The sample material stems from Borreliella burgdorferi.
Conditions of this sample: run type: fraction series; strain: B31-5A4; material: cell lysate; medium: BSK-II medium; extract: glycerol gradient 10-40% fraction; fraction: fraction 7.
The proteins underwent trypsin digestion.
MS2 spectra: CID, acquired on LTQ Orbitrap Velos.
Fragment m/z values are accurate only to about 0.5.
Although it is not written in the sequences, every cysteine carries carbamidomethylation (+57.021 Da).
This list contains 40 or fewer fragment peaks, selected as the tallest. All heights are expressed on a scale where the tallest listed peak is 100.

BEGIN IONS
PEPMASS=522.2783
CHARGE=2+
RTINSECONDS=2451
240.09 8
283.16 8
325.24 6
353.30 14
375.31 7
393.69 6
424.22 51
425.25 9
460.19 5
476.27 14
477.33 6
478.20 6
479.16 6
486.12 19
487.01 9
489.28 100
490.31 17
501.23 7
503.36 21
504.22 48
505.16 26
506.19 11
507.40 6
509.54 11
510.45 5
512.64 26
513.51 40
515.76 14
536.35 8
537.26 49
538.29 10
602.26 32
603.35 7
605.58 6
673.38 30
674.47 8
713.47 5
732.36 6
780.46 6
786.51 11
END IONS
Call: EQIAINEAR
Posterior probability: 0.99
Calculated mass: 1042.5407 Da; Share of listed intensity explained: 56%; Organism: Borreliella burgdorferi; Observed mass: 1042.542 Da; Order taken from the database: E1-Q2, E7-R9
Annotated peaks: {"b2-18": 240.09, "b3-18": 353.30, "y3": 375.31, "y7^2": 393.69, "b4-18": 424.22, "y4": 489.28, "y4 iso1": 490.31, "precursor-18^2": 513.51, "b5-18": 537.26, "y5": 602.26, "y5 iso1": 603.35, "y6": 673.38, "y6 iso1": 674.47, "b7-18": 780.46, "y7": 786.51}